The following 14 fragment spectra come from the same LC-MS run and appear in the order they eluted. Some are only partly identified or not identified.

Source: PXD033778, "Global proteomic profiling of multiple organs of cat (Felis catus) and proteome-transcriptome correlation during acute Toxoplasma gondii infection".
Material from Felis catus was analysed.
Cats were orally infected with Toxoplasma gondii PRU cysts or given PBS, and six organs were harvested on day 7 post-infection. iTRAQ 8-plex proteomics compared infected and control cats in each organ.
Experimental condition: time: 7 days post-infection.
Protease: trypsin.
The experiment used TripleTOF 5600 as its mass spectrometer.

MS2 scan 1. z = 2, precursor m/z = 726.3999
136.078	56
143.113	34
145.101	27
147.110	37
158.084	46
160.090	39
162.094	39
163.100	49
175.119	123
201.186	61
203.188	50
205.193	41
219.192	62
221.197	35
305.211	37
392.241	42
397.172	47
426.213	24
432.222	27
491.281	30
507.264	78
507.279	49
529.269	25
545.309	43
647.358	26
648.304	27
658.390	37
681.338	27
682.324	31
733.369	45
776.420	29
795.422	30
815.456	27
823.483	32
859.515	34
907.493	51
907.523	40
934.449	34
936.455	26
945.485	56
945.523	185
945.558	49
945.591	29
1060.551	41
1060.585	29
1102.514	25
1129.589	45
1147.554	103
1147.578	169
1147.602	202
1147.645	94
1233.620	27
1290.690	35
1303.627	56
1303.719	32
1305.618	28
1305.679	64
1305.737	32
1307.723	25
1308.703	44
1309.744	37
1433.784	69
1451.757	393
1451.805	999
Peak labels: 175.119 y1 +R, 432.222 y3 +QE, 545.309 y4 +L, 658.390 y5 +I, 945.523 y8 +SSI, 1060.551 y9 +D, 392.241 b1 +(itraq8)-S, 507.279 b2 +D, 681.338 b4 +SS, 907.493 b6 +II, 776.420 b5-H2O, 1451.805 p, 305.211 tag ion
Candidates:
* (itraq8)-SDSSIILQER (confidence 0.90)
Theoretical neutral mass: 1450.7934 Da | Mass error: -5.6 ppm | Residues the ladder does not order: Q8-E9

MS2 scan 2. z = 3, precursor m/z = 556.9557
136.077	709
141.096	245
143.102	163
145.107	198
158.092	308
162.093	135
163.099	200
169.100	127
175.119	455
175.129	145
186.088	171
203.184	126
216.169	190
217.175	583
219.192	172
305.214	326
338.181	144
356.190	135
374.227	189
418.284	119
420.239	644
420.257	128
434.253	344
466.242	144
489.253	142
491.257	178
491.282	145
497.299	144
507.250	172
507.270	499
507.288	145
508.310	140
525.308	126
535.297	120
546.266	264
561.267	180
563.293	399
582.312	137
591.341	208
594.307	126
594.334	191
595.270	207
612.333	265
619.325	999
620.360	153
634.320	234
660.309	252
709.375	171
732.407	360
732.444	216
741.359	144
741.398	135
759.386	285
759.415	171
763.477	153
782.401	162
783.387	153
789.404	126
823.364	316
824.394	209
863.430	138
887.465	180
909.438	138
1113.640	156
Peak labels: 175.119 y1 +R, 546.266 y5, 660.309 y6 +N, 823.364 y7 +Y, 420.239 b1 +(itraq8)-D, 491.282 b2 +A, 619.325 b3 +Q, 732.407 b4 +I, 158.092 y1-NH3, 591.341 a3, 136.077 imm(Y), 305.214 tag ion
Candidates:
* (itraq8)-DAQILYNAGENR selected as M+1 (confidence 0.80)

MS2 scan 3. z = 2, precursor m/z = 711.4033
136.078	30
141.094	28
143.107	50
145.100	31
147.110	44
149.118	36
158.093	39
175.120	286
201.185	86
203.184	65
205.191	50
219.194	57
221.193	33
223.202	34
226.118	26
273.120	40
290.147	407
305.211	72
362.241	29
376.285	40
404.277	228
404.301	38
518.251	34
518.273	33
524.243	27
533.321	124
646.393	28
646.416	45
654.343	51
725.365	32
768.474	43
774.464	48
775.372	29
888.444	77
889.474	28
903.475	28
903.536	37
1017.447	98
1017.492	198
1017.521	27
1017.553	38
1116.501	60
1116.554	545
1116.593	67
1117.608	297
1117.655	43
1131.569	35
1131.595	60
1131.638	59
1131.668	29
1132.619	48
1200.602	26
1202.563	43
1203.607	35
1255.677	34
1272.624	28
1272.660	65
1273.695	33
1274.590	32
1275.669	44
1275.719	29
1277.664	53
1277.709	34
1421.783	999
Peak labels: 175.120 y1 +R, 768.474 y7, 362.241 b1 +(itraq8)-G, 654.343 b3 +YE, 158.093 y1-NH3, 1116.593 b8-H2O, 136.078 imm(Y)
Candidates:
* (itraq8)-GYEAPQIALR (confidence 0.65)

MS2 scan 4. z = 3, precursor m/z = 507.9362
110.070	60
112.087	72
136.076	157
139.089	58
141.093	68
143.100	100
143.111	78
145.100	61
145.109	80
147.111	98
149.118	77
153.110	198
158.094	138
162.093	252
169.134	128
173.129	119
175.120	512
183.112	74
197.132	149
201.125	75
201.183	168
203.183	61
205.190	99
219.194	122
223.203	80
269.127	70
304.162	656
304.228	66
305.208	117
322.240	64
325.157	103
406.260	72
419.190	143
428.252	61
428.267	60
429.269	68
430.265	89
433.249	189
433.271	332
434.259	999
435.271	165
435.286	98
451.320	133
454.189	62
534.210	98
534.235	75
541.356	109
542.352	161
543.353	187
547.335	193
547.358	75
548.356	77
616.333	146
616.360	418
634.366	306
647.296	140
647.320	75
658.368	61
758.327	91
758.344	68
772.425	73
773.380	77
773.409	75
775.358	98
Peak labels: 175.120 y1 +R, 304.162 y2 +E, 419.190 y3 +D, 534.210 y4 +D, 647.296 y5 +I, 775.358 y6 +Q, 434.259 b1 +(itraq8)-E, 547.335 b2 +L, 634.366 b3 +S, 158.094 y1-NH3, 758.327 y6-NH3, 616.360 b3-H2O, 406.260 a1, 173.129 internal-LS-CO, 183.112 internal-LS-H2O, 201.125 internal-LS, 112.087 imm(R-NH3)
Candidates:
* (itraq8)-ELSIQIDDER (confidence 0.99)
Theoretical neutral mass: 1520.7989 Da | Mass error: -8.0 ppm | Residues the ladder does not order: none

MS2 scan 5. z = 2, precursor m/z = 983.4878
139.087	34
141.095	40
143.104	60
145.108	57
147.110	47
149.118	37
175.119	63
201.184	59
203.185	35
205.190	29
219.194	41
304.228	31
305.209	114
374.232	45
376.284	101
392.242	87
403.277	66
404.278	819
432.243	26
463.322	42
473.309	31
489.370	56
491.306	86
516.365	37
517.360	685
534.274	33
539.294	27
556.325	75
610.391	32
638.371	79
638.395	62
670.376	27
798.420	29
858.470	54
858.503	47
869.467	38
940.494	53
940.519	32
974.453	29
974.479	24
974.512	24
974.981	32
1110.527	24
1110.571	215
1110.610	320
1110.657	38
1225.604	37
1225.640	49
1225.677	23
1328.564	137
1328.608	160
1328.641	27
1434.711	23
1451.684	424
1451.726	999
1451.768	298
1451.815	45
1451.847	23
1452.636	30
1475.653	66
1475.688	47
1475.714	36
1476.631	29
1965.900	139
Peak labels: 175.119 y1 +R, 432.243 y3 +WA, 974.453 y8, 1328.608 y11 +PEQ, 1475.653 y12 +F, 392.242 b1 +(itraq8)-S, 491.306 b2 +V, 638.371 b3 +F, 473.309 b2-H2O, 974.512 b6-H2O, 463.322 a2, 610.391 a3, 974.479 p-H2O 2+, 974.981 p-NH3 2+, 305.209 tag ion
Candidates:
* (itraq8)-SVFPEQANNNEWAR (confidence 0.90)
Theoretical neutral mass: 1964.9647 Da | Mass error: -1.9 ppm | Residues the ladder does not order: P4-Q6, A7-E11, W12-A13

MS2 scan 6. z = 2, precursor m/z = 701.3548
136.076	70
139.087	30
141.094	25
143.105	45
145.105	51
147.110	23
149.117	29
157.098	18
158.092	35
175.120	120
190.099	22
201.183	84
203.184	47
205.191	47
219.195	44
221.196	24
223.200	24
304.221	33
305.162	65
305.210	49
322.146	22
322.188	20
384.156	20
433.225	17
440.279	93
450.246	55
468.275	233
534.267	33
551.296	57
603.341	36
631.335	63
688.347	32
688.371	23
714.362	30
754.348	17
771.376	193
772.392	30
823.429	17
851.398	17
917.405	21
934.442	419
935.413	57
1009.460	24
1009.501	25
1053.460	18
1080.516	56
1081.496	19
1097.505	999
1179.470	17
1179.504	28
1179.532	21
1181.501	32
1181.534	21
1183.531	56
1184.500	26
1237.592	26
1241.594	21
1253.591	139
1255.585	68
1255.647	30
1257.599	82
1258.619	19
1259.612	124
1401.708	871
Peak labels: 175.120 y1 +R, 322.188 y2 +F, 450.246 y4 +GA, 551.296 y5 +T, 714.362 y6 +Y, 771.376 y7 +G, 934.442 y8 +Y, 468.275 b1 +(itraq8)-Y, 631.335 b2 +Y, 688.371 b3 +G, 1009.501 b6 +YTG, 1080.516 b7 +A, 158.092 y1-NH3, 305.162 y2-NH3, 433.225 y4-NH3, 534.267 y5-NH3, 754.348 y7-NH3, 917.405 y8-NH3, 440.279 a1, 603.341 a2, 1401.708 p, 384.156 internal-YGY, 136.076 imm(Y)
Candidates:
* (itraq8)-YYGYTGAFR (confidence 0.99)
Theoretical neutral mass: 1400.7032 Da | Mass error: -5.8 ppm | Residues the ladder does not order: none

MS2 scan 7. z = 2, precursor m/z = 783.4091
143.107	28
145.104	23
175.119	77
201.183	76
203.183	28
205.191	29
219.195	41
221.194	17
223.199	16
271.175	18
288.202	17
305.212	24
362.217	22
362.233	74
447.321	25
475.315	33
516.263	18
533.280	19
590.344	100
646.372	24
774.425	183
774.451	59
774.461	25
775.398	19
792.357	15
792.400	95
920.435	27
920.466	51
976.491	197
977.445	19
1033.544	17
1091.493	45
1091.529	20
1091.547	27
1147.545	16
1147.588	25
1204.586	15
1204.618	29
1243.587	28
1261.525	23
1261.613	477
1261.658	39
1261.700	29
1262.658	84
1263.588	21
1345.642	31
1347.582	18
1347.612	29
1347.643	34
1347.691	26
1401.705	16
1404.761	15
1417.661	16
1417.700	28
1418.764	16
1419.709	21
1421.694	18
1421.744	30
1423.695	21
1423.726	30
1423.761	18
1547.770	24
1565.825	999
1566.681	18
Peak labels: 175.119 y1 +R, 288.202 y2 +L, 533.280 y4 +NM, 646.372 y5 +L, 774.425 y6 +Q, 976.491 y8 +SD, 1091.529 y9 +D, 1204.586 y10 +L, 362.233 b1 +(itraq8)-G, 475.315 b2 +L, 590.344 b3 +D, 792.400 b5 +SD, 920.466 b6 +Q, 1033.544 b7 +L, 1147.588 b8 +N, 271.175 y2-NH3, 516.263 y4-NH3, 1261.613 b9-NH3, 447.321 a2, 1565.825 p, 305.212 tag ion
Candidates:
* (itraq8)-GLDSDQLNMLR (confidence 0.99)
Theoretical neutral mass: 1564.8186 Da | Mass error: -9.5 ppm | Residues the ladder does not order: S4-D5

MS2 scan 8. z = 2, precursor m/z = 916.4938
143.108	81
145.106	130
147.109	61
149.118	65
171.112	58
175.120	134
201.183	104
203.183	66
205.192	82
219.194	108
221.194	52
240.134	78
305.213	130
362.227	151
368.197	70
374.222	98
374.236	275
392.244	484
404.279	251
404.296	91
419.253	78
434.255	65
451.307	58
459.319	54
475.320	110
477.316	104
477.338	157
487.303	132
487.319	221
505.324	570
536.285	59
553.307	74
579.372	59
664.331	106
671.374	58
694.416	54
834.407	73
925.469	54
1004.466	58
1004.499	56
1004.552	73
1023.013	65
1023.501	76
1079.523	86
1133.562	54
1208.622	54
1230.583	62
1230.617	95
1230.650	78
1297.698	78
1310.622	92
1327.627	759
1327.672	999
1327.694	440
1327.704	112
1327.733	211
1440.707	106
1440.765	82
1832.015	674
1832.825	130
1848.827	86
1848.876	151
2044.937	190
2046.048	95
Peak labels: 175.120 y1 +R, 834.407 y7, 1133.562 y10 +EGL, 1230.617 y11 +P, 1327.672 y12 +P, 664.331 y12 2+, 1440.765 y13 +I, 392.244 b1 +(itraq8)-S, 505.324 b2 +I, 1310.622 y12-NH3, 487.319 b2-H2O, 477.338 a2, 305.213 tag ion
Candidates:
* (itraq8)-SIPPEGLAQSELMR (confidence 0.90)
Theoretical neutral mass: 1830.9816 Da | Mass error: -4.7 ppm | Residues the ladder does not order: E5-L7, A8-M13

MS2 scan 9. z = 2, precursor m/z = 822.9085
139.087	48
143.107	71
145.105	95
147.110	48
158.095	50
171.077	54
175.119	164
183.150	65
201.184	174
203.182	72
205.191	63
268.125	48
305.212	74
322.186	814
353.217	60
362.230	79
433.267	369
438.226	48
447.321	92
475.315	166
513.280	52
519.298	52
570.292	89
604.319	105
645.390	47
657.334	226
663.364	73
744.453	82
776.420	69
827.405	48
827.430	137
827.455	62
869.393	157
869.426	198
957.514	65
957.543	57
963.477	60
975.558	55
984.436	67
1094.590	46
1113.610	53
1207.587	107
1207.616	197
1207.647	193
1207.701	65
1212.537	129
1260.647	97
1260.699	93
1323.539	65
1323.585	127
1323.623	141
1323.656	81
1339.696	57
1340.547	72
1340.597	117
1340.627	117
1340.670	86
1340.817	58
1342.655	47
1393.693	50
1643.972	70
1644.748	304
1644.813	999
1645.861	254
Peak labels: 175.119 y1 +R, 322.186 y2 +F, 869.426 y7, 984.436 y8 +D, 1212.537 y10 +VE, 433.267 b1 +(itraq8)-Q, 776.420 b4 +VED, 1323.623 b9, 158.095 y1-NH3, 1644.813 p, 305.212 tag ion
Candidates:
* (itraq8)-QVEDGEVFDFR (confidence 0.99)
Theoretical neutral mass: 1643.8098 Da | Mass error: -4.5 ppm | Residues the ladder does not order: V2-E3, G5-D9

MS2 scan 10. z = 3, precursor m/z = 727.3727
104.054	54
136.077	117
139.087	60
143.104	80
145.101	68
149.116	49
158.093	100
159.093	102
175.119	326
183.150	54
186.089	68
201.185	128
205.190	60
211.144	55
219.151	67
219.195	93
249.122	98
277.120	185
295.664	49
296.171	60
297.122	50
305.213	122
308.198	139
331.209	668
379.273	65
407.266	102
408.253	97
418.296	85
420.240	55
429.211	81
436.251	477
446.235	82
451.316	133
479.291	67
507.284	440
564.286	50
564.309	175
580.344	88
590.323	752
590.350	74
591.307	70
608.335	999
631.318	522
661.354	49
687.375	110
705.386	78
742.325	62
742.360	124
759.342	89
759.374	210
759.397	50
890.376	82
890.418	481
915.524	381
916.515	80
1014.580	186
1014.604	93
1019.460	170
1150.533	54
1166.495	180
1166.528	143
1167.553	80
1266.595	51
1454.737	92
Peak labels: 175.119 y1 +R, 331.209 y3 +GV, 446.235 y4 +D, 631.318 y6 +GQ, 759.374 y7 +Q, 890.418 y8 +M, 1019.460 y9 +E, 1166.528 y10 +F, 436.251 b1 +(itraq8)-M, 507.284 b2 +A, 608.335 b3 +T, 705.386 b4 +P, 915.524 b6 +PL, 1014.604 b7 +V, 158.093 y1-NH3, 429.211 y4-NH3, 742.360 y7-NH3, 590.323 b3-H2O, 687.375 b4-H2O, 408.253 a1, 479.291 a2, 580.344 a3, 183.150 internal-PL-CO, 186.089 internal-QG, 211.144 internal-PL, 249.122 internal-FE-CO, 277.120 internal-FE, 308.198 internal-PPL, 407.266 internal-PPLV, 104.054 imm(M), 305.213 tag ion
Candidates:
* (itraq8)-MATPPLVFEMQGQDGVR (confidence 0.99)
Theoretical neutral mass: 2179.1072 Da | Mass error: -5.0 ppm | Residues the ladder does not order: P5-L6, G12-Q13, G15-V16

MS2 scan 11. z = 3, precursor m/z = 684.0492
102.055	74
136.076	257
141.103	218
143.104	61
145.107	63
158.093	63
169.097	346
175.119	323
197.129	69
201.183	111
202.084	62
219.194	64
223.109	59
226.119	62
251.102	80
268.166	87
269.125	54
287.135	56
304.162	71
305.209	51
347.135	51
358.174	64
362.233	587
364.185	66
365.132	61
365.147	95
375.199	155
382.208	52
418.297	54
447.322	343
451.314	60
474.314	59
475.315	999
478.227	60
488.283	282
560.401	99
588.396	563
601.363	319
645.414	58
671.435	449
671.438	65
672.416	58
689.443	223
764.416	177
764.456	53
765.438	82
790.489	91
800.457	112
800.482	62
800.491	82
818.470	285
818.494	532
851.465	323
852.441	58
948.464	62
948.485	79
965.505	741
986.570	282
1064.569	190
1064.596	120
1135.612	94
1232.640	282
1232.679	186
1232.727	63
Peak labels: 175.119 y1 +R, 304.162 y2 +E, 375.199 y3 +A, 488.283 y4 +L, 601.363 y5 +L, 764.416 y6 +Y, 851.465 y7 +S, 965.505 y8 +N, 1064.569 y9 +V, 1135.612 y10 +A, 1232.679 y11 +P, 362.233 b1 +(itraq8)-G, 475.315 b2 +L, 588.396 b3 +L, 689.443 b4 +T, 818.494 b5 +E, 986.570 b7 +PA, 158.093 y1-NH3, 287.135 y2-NH3, 358.174 y3-NH3, 948.485 y8-NH3, 671.438 b4-H2O, 800.482 b5-H2O, 447.322 a2, 560.401 a3, 141.103 internal-PA-CO, 169.097 internal-PA, 202.084 internal-NS, 223.109 internal-SY-CO, 251.102 internal-SY, 268.166 internal-PAV, 347.135 internal-NSY-H2O, 364.185 internal-SYL, 365.147 internal-NSY, 382.208 internal-PAVN, 478.227 internal-NSYL, 102.055 imm(E), 136.076 imm(Y)
Candidates:
* (itraq8)-GLLTEPAVNSYLLAER (confidence 0.99)
Theoretical neutral mass: 2049.1413 Da | Mass error: -7.6 ppm | Residues the ladder does not order: none

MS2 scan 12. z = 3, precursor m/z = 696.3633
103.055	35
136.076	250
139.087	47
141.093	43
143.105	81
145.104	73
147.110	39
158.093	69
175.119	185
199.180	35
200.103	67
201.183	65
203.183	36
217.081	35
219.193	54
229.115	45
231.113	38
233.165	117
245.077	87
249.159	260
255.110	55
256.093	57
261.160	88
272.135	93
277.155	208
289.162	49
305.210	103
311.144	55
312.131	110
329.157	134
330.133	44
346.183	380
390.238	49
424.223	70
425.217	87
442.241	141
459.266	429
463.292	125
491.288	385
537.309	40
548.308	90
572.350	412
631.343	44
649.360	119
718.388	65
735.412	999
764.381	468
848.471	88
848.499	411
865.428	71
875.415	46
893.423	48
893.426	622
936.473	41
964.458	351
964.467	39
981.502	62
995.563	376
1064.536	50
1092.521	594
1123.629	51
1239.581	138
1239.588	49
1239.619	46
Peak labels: 175.119 y1 +R, 289.162 y2 +N, 346.183 y3 +G, 459.266 y4 +L, 572.350 y5 +I, 735.412 y6 +Y, 848.499 y7 +I, 995.563 y8 +F, 1123.629 y9 +Q, 491.288 b1 +(itraq8)-W, 548.308 b2 +G, 649.360 b3 +T, 764.381 b4 +D, 893.426 b5 +E, 964.467 b6 +A, 1092.521 b7 +Q, 1239.588 b8 +F, 158.093 y1-NH3, 272.135 y2-NH3, 329.157 y3-NH3, 442.241 y4-NH3, 718.388 y6-NH3, 631.343 b3-H2O, 875.415 b5-H2O, 463.292 a1, 865.428 a5, 936.473 a6, 200.103 internal-AQ, 217.081 internal-TD, 233.165 internal-FI-CO, 245.077 internal-DE, 249.159 internal-IY-CO, 261.160 internal-FI, 277.155 internal-IY, 390.238 internal-IYI, 424.223 internal-FIY, 537.309 internal-FIYI, 136.076 imm(Y), 305.210 tag ion
Candidates:
* (itraq8)-WGTDEAQFIYILGNR (confidence 0.99)
Theoretical neutral mass: 2086.0790 Da | Mass error: -5.3 ppm | Residues the ladder does not order: none

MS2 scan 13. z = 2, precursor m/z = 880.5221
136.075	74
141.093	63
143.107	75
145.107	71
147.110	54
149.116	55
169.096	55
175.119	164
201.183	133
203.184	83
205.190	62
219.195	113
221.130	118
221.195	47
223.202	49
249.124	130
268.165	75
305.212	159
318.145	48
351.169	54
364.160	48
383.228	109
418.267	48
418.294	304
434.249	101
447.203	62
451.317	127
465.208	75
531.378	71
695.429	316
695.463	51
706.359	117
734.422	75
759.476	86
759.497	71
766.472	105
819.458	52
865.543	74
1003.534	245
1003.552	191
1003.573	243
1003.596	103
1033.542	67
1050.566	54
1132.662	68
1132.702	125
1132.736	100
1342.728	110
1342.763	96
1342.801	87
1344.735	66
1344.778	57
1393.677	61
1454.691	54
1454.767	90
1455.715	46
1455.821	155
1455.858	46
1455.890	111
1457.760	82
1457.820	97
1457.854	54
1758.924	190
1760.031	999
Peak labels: 175.119 y1 +R, 1342.763 y11, 418.294 b1 +(itraq8)-L, 1344.778 b9, 1457.854 b10 +L, 1760.031 p, 305.212 tag ion
Candidates:
* (itraq8)-LSLEIELLELQR (confidence 0.65)
* (itraq8)-LIEIANHVDK(itraq8) (confidence 0.10)

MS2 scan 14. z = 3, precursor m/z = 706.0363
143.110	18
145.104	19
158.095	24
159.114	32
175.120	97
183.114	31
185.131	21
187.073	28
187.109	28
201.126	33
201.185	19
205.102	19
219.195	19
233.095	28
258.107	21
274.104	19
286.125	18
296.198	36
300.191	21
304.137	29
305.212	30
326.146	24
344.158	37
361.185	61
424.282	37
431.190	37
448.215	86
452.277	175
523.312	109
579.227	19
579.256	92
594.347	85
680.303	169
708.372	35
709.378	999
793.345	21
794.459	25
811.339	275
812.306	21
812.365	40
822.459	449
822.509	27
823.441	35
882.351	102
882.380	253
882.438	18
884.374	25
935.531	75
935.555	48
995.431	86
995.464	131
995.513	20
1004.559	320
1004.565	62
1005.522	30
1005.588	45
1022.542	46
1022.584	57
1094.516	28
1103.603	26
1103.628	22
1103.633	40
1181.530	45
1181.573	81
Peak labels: 175.120 y1 +R, 361.185 y3 +GE, 448.215 y4 +S, 579.256 y5 +M, 680.303 y6 +T, 811.339 y7 +M, 882.380 y8 +A, 995.464 y9 +L, 1094.516 y10 +V, 1181.573 y11 +S, 452.277 b1 +(itraq8)-F, 523.312 b2 +A, 594.347 b3 +A, 709.378 b4 +D, 822.459 b5 +I, 935.555 b6 +I, 1022.584 b7 +S, 158.095 y1-NH3, 344.158 y3-NH3, 431.190 y4-NH3, 793.345 y7-H2O, 1004.565 b7-H2O, 1103.633 b8-H2O, 424.282 a1, 159.114 internal-SV-CO, 187.073 internal-AD, 187.109 internal-SV, 205.102 internal-MT-CO, 233.095 internal-MT, 258.107 internal-AAD, 274.104 internal-SGE, 300.191 internal-ISV, 305.212 tag ion
Candidates:
* (itraq8)-FAADIISVLAMTMSGER (confidence 0.99)
Theoretical neutral mass: 2115.1011 Da | Mass error: -6.6 ppm | Residues the ladder does not order: G15-E16